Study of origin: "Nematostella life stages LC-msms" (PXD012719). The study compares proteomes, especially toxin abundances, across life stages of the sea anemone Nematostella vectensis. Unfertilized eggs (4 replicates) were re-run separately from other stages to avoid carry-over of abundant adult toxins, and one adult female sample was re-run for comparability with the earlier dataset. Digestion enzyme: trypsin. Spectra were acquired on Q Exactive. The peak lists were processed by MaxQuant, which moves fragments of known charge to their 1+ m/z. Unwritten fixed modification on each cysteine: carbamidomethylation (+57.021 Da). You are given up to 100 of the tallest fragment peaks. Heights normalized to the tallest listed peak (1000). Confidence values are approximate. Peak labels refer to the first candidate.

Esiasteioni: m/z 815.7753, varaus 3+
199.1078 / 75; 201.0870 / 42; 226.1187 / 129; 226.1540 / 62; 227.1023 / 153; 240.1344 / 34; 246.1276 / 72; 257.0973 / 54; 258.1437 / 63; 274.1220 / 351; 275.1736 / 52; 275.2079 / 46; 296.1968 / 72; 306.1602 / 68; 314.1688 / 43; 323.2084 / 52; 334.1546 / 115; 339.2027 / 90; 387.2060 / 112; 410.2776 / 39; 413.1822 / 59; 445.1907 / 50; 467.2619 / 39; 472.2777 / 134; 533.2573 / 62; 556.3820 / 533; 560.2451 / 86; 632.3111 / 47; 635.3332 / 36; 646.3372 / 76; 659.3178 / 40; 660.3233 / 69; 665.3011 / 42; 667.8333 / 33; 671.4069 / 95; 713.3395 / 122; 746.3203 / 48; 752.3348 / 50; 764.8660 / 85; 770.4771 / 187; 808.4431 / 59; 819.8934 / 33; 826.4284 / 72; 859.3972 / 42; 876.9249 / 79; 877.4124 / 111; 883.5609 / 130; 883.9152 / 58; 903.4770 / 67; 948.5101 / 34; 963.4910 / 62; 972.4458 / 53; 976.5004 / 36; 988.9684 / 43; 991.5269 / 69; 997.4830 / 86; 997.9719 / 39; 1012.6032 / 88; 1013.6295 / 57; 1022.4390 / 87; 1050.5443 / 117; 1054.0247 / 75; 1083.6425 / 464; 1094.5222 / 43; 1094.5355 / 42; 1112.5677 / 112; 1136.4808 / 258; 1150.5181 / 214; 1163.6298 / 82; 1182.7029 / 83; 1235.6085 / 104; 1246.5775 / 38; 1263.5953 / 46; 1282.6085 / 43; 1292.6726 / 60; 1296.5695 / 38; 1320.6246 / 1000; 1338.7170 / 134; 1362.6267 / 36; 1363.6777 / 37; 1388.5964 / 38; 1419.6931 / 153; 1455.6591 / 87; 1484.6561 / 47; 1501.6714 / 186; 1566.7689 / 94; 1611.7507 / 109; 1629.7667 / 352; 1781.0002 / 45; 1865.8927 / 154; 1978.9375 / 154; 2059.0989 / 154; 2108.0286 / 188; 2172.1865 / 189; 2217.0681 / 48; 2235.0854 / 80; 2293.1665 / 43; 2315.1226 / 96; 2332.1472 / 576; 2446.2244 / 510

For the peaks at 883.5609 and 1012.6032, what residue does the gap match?
The residue matching the gap of 129.0423 is glutamate (E), residue mass 129.0426.

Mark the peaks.
- 275.2079: y2
- 556.3820: y5
- 671.4069: y6
- 770.4771: y7
- 883.5609: y8
- 1012.6032: y9
- 1083.6425: y10
- 1182.7029: y11
- 1781.0002: y17
- 2059.0989: y19
- 2172.1865: y20
- 274.1220: b2
- 387.2060: b3
- 665.3011: b5
- 1150.5181: b10
- 1263.5953: b11
- 632.3111: b11++
- 1246.5775: b11-NH3
- 246.1276: a2
- 1235.6085: a11
- 314.1688: internal AEI
- 410.2776: internal PALK

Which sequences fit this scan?
LCLYDGKEGNLVAEIVDPALKK (99%)